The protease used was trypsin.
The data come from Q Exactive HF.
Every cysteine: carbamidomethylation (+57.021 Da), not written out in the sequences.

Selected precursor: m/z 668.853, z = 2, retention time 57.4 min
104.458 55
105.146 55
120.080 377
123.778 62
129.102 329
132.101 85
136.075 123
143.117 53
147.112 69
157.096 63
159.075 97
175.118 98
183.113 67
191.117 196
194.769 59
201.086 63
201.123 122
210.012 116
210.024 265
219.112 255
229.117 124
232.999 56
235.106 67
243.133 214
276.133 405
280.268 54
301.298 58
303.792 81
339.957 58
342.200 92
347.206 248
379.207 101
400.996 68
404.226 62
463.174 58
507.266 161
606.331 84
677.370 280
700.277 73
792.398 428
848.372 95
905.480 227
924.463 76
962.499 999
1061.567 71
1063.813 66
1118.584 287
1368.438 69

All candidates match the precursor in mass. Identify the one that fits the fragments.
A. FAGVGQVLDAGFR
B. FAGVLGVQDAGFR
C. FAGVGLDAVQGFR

C, FAGVGLDAVQGFR.

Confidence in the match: almost certain, 99%
Peak annotations: 175.118: y1 +R, 379.207: y3 +GF, 507.266: y4 +Q, 606.331: y5 +V, 677.370: y6 +A, 792.398: y7 +D, 905.480: y8 +L, 962.499: y9 +G, 1061.567: y10 +V, 1118.584: y11 +G, 219.112: b2 +FA, 276.133: b3 +G, 191.117: a2, 129.102: internal GV-CO, 157.096: internal GV, 201.123: internal LD-CO, 229.117: internal LD, 120.080: F immonium